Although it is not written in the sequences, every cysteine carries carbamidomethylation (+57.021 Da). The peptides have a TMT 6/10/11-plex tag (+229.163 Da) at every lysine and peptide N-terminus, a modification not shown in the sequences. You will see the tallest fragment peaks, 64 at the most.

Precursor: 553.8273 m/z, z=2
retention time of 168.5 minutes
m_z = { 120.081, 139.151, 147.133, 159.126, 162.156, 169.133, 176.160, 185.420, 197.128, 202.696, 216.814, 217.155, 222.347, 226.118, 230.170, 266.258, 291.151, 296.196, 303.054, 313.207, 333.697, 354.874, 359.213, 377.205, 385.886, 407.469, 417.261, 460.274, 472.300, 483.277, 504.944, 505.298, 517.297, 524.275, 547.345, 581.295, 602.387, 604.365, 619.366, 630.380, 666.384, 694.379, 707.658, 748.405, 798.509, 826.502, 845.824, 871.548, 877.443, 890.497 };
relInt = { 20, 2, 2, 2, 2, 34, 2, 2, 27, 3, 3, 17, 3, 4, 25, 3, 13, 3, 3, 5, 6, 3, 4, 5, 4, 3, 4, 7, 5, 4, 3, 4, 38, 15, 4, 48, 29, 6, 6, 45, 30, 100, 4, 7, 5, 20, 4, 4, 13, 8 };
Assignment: M(ox)FGIPVVV
Certainty: firm
PTMs: oxidation on M1 | Molecular formula: C50[13C]4H88N9[15N]O12S | Error: -0.7 ppm | Matched intensity: 62% | Bonds covered: 5 of 7 | Protein match: C-1-tetrahydrofolate synthase, cytoplasmic (MTHFD1, P11586) | Protein positions: 747-754 | Termini: one end was not made by the enzyme | Stretches of unproven order: P5-V6
Ions assigned: 217.155 (y(2)); 377.205 (b(1)); 524.275 (b(2)); 581.295 (b(3)); 694.379 (b(4)); 890.497 (b(6)); 460.274 (b(2)-CH4SO); 517.297 (b(3)-CH4SO); 630.380 (b(4)-CH4SO); 826.502 (b(6)-CH4SO); 666.384 (a(4)); 296.196 (int PVV); 120.081 (Imm-F); 230.170 (whole tag)

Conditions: The sample material stems from Homo sapiens. Sample details: material: lung tissue; clinical group: never-smoker lung adenocarcinoma without EGFR or ALK alteration; extract: tryptic peptides, high-pH reversed-phase fraction, global proteome; fraction: 12. Proteins were subjected to digestion with trypsin. Fragmentation was carried out by HCD, with Q Exactive as the instrument.